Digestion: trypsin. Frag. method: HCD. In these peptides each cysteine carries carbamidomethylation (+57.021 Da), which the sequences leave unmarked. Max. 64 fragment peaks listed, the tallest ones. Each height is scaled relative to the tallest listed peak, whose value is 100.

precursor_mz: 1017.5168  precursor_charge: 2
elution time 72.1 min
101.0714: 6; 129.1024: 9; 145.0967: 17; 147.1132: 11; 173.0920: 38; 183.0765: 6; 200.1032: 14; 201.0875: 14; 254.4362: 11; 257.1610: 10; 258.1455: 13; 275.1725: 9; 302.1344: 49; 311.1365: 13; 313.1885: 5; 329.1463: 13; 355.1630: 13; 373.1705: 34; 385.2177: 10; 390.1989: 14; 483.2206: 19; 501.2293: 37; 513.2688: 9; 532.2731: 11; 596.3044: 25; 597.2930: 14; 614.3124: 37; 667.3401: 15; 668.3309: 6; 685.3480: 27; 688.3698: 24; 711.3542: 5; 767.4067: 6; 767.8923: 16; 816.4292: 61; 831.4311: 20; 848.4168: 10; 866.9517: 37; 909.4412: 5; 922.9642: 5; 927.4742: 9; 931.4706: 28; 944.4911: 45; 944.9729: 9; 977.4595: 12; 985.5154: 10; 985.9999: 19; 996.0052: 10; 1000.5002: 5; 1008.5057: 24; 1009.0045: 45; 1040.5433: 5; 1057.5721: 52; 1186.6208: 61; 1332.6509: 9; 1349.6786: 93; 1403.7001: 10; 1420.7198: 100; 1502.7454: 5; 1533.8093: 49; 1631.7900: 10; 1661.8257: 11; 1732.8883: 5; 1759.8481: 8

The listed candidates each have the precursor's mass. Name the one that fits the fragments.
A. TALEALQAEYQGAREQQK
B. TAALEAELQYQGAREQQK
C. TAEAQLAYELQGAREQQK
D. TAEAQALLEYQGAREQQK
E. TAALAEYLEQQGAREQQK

TAEAQLAYELQGAREQQK (C). b and y ions matched: 12 for A, 12 for B, 27 for C, 22 for D and 11 for E.

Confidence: almost certain, 99%
Matched peaks:
m/z 147.1132: y1
m/z 275.1725: y2
m/z 532.2731: y4
m/z 688.3698: y5
m/z 816.4292: y7
m/z 944.4911: y8
m/z 1057.5721: y9
m/z 1186.6208: y10
m/z 1349.6786: y11
m/z 1420.7198: y12
m/z 1533.8093: y13
m/z 767.4067: y13^2
m/z 831.4311: y14^2
m/z 1732.8883: y15
m/z 866.9517: y15^2
m/z 931.4706: y16^2
m/z 173.0920: b2
m/z 302.1344: b3
m/z 373.1705: b4
m/z 501.2293: b5
m/z 614.3124: b6
m/z 685.3480: b7
m/z 848.4168: b8
m/z 977.4595: b9
m/z 1502.7454: b14
m/z 1631.7900: b15
m/z 1759.8481: b16
m/z 129.1024: y1-H2O
m/z 257.1610: y2-H2O
m/z 258.1455: y2-NH3
m/z 385.2177: y3-H2O
m/z 927.4742: y8-NH3
m/z 1040.5433: y9-NH3
m/z 1332.6509: y11-NH3
m/z 1403.7001: y12-NH3
m/z 922.9642: y16-NH3^2
m/z 355.1630: b4-H2O
m/z 483.2206: b5-H2O
m/z 596.3044: b6-H2O
m/z 597.2930: b6-NH3
m/z 667.3401: b7-H2O
m/z 668.3309: b7-NH3
m/z 145.0967: a2
m/z 1008.5057: precursor-H2O^2
m/z 1009.0045: precursor-NH3^2
m/z 183.0765: internal AE-H2O
m/z 200.1032: internal AQ
m/z 201.0875: internal AE
m/z 311.1365: internal EAQ-H2O
m/z 313.1885: internal AQL
m/z 329.1463: internal EAQ
m/z 101.0714: immonium Q